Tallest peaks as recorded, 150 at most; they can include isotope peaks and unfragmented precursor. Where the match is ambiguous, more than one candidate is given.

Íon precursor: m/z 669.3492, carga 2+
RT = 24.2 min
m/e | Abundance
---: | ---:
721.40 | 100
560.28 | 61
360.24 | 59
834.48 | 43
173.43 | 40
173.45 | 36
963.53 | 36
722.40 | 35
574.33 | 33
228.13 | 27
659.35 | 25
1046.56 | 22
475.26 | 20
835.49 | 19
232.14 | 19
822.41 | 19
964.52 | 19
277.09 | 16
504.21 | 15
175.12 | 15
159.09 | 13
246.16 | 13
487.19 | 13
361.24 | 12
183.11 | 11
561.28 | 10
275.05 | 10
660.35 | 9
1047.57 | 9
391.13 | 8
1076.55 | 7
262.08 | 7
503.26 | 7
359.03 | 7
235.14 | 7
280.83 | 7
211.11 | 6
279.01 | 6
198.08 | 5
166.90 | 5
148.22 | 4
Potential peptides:
1) LNM[Oxidation]EIFVDKGR [99%]
Molecular formula: C58H96N16O18S | Intensity explained: 64% | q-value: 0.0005 | From protein: DNA-directed RNA polymerase subunit alpha (rpoA, Q18CI5) | Position in protein: 136-146
Peak assignments: y1 = 175.12 | b2-17 = 211.11 | b2 = 228.13 | y2 = 232.14 | internal NM[Oxidation] = 262.08 | internal M[Oxidation]E = 277.09 | y3 = 360.24 | y3 13C = 361.24 | internal NM[Oxidation]E = 391.13 | y4 = 475.26 | b4-17 = 487.19 | b4 = 504.21 | y5 = 574.33 | y6 = 721.40 | y6 13C = 722.40 | y7 = 834.48 | y7 13C = 835.49 | y8 = 963.53 | y8 13C = 964.52 | y9-64 = 1046.56 | y9-64 13C = 1047.57

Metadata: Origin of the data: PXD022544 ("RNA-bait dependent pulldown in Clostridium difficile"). The sample was sourced from Clostridioides difficile 630. The sample: strain: 630; material: cell lysate; extract: RNA-bait pull-down eluate (streptavidin beads). The peptides come from proteins digested with trypsin. Recorded with HCD fragmentation (instrument: Orbitrap Fusion).